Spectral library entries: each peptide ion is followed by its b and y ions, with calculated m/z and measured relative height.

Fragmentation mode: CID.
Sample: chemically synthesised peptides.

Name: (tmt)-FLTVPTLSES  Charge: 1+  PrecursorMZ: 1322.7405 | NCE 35
690.439   100 = b4
591.370   56 = b3
1217.698   28 = b9
1001.623   25 = b7
490.323   19 = b2
1088.655   15 = b8
888.539   13 = b6
633.309   8 = y6
377.239   5 = b1
732.377   2 = y7
787.492   2 = b5
946.509   1 = y9

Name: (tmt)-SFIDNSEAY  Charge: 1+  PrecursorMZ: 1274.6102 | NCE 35
1093.536   100 = b8
692.382   98 = b4
1022.499   89 = b7
893.457   24 = b6
806.425   21 = b5
577.355   16 = b3
464.271   12 = b2

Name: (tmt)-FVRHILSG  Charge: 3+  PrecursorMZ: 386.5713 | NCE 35
498.321   100 = b6++
441.779   23 = b5++
163.071   12 = y2
541.837   6 = b7++
276.155   1 = y3
316.708   1 = b3++